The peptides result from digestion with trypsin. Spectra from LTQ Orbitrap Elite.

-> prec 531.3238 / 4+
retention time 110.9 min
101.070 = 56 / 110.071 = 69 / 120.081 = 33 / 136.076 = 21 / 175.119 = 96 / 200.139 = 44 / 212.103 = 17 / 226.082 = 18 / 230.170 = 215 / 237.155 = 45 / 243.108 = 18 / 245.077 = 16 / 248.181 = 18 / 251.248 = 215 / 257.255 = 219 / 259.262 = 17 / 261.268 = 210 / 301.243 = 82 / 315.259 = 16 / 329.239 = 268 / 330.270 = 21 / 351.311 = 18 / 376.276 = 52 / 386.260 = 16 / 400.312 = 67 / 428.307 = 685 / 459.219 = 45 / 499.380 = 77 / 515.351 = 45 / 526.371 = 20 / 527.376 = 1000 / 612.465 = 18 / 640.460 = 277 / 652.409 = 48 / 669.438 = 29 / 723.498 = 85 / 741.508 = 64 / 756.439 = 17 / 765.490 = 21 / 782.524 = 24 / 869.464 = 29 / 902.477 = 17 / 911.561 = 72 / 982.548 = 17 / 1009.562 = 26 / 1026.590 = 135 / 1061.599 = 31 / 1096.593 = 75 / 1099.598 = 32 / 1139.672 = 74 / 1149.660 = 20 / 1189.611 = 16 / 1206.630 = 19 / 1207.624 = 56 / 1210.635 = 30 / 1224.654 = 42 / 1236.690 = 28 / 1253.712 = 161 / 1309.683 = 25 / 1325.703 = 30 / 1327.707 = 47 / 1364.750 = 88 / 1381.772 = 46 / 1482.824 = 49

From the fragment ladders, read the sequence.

Precursor m/z 531.3238 at 4+ works out to 2121.266 Da neutral mass.

Starting from water plus a proton (19.018), the y series reads from the C-terminus:
y1 175.119: +156.101 = R
y3 669.438: +494.319 = tentatively H + K(+229.16), order unknown
y4 782.524: +113.086 = L/I
y5 911.561: +129.037 = E
y6 1026.590: +115.029 = D
y7 1139.672: +113.082 = L/I
y8 1253.712: +114.040 = N
y9 1381.772: +128.060 = Q
y10 1482.824: +101.052 = T
The whole peptide (MH+) lies 639.45 above the last y ion, matching an unread stretch

b series, N-terminal residue first, counted from a proton (1.007):
b1 329.239: +328.232 = V with the terminal +229.16
b2 428.307: +99.068 = V
b3 527.376: +99.069 = V
b4 640.460: +113.084 = L/I
b5 741.508: +101.048 = T

The steps fix [+229.1629]-VVVLTQNLDEL(494.319 Da)R, where a mass stands for residues that they leave open. Mass does not tell L from I, so L stands for either.

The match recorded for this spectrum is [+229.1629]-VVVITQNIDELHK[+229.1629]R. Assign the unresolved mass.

494.319: HK[+229.1629], 494.317 by calculation
Its calculated mass is 2121.268 Da, and the precursor gives 2121.266.

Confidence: high
Fragment annotation:
ion	m/z
imm(Q)	101.07
imm(H)	110.07
y(1)+	175.12
intact tag	230.17
internal QN	243.11
internal DE	245.08
a(1)+	301.24
b(1)+	329.24
a(2)+	400.31
b(2)+	428.31
a(3)+	499.38
y(2)-NH3+	515.35
b(3)+	527.38
a(4)+	612.47
b(4)+	640.46
y(3)-NH3+	652.41
y(3)+	669.44
b(5)-H2O+	723.50
b(5)+	741.51
y(4)-NH3+	765.49
y(4)+	782.52
y(5)+	911.56
y(6)-NH3+	1009.56
y(6)+	1026.59
y(7)+	1139.67
y(8)-NH3+	1236.69
y(8)+	1253.71
y(9)-NH3+	1364.75
y(9)+	1381.77
y(10)+	1482.82